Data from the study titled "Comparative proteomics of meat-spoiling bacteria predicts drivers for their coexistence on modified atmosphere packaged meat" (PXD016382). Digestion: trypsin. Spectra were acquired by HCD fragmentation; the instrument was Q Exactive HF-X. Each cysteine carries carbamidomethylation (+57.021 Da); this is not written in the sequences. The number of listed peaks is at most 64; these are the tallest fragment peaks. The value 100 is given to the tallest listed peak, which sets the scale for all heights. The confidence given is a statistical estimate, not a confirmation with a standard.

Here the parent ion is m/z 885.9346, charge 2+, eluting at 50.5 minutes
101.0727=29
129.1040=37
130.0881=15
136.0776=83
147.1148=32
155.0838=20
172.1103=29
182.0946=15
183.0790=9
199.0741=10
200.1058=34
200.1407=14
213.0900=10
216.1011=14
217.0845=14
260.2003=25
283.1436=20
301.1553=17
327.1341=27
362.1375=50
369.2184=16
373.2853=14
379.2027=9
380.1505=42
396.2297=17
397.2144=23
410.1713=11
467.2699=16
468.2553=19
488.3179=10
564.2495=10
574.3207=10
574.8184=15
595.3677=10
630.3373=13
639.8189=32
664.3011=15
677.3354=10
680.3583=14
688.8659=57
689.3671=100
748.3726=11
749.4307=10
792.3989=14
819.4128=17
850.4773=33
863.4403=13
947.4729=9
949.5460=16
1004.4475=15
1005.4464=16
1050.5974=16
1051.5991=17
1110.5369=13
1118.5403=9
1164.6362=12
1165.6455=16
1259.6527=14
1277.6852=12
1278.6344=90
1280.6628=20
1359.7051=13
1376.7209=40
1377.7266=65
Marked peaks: 147.11 = y1, 564.25 = y5, 677.34 = y6, 748.37 = y7, 819.41 = y8, 947.47 = y9, 1110.54 = y10, 1278.63 = y12, 639.82 = y12++, 217.08 = b2, 380.15 = b3, 129.10 = y1-H2O, 130.09 = y1-NH3, 199.07 = b2-H2O, 362.14 = b3-H2O, 101.07 = imm(Q), 136.08 = imm(Y)
Candidate sequences:
1. ESYLPAYQAALEAGCK - 0.99
Modified residues: only the fixed ones; Formula: C78H119N19O26S; Explained intensity: 35%; Neutral mass: 1769.855 Da